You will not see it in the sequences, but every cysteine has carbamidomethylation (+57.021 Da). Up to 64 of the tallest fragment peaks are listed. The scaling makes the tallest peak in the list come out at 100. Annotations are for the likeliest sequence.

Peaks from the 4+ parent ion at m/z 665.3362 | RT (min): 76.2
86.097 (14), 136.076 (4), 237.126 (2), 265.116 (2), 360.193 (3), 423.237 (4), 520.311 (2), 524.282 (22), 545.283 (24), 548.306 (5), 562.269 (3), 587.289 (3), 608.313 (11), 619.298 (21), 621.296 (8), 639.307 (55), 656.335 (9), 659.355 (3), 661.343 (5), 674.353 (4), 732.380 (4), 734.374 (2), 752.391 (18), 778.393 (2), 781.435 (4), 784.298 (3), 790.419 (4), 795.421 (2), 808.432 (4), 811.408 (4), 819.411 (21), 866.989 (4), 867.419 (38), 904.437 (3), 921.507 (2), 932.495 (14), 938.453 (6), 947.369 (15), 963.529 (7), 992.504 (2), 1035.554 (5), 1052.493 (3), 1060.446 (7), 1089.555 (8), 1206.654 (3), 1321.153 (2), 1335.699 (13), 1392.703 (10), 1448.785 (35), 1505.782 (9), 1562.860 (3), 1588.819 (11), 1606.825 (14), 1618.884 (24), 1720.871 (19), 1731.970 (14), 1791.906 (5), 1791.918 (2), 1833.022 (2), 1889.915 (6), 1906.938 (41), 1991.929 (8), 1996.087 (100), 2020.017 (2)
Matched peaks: imm. L/I (86.10); imm. Y (136.08); y_3 (423.24); y_4 (524.28); b_6 (608.31); y_5-H2O (621.30); y_5 (639.31); y_6-H2O (734.37); y_6 (752.39); b_8-H2O (790.42); b_8 (808.43); y_7 (867.42); b_9 (921.51); y_8 (938.45); b_10 (1035.55); y_9 (1052.49); b_13 (1392.70); b_14 (1505.78); b_15-H2O (1588.82); b_15 (1606.83); b_16 (1720.87); b_17 (1791.92); b_18-NH3 (1889.92); b_18 (1906.94); b_19 (2020.02)
Match: RPAPADLSINHYGLTNADLDTTFR
Reliability: very high
Molecular formula: C116H180N34O38
Monoisotopic mass: 2657.3198 Da
Precursor mass error: -1.5 ppm
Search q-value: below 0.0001
Measured neutral mass: 2657.316 Da
Probably co-isolated: YTLGLIESRPPLPPGETR (3+), giving b_2 (265.12); b_5 (548.31); y_6 (656.34); y_9 (963.53); y_11 (1206.65); y_12 (1335.70); y_13 (1448.79); y_15 (1618.88); y_16 (1731.97); y_17 (1833.02)

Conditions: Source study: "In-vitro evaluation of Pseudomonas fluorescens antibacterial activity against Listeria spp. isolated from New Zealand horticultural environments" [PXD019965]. Sample: Pseudomonas fluorescens. Recorded for this sample: material: cells; medium: BHI broth; time: 24 h growth; extract: whole-cell lysate, tryptic digest. Digest: trypsin. These spectra were measured on TripleTOF 6600.